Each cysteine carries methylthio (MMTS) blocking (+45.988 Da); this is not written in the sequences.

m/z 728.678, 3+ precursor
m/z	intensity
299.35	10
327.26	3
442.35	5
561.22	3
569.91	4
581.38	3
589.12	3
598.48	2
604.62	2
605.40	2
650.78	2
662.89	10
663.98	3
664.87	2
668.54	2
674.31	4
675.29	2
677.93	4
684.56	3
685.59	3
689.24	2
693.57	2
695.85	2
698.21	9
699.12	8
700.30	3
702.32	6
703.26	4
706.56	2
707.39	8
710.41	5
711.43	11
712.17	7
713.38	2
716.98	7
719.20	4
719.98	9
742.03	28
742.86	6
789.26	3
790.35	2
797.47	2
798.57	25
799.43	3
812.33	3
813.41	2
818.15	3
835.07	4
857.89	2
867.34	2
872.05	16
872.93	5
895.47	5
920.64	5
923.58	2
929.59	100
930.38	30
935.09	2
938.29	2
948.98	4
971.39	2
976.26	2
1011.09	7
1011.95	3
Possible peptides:
  YYDFLSAYSAVNQGHSHPK [high, 99%]
PTMs: none
Chemical formula: C100H138N26O30
Theoretical neutral mass: 2183.0072 Da
Protein: Ornithine aminotransferase (BEMITA_LOCUS4368, A0A9P0A677)
Residues: 82-100
Observed mass: 2183.012 Da
Residues whose order the peaks leave open: S9-K19
Assigned peaks: 581.38 -> y11++ | 662.89 -> y12++ | 742.03 -> y14++ | 798.57 -> y15++ | 872.05 -> y16++ | 929.59 -> y17++ | 327.26 -> b2 | 589.12 -> b4 | 702.32 -> b5 | 789.26 -> b6 | 698.21 -> y13++ or b12++

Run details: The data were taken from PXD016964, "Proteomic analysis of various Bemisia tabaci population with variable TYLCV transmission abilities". The specimen is from Bemisia tabaci. Proteolysis: trypsin. These spectra were measured on LTQ Orbitrap Velos. Fragment masses are of low resolution, good to about 0.5 m/z.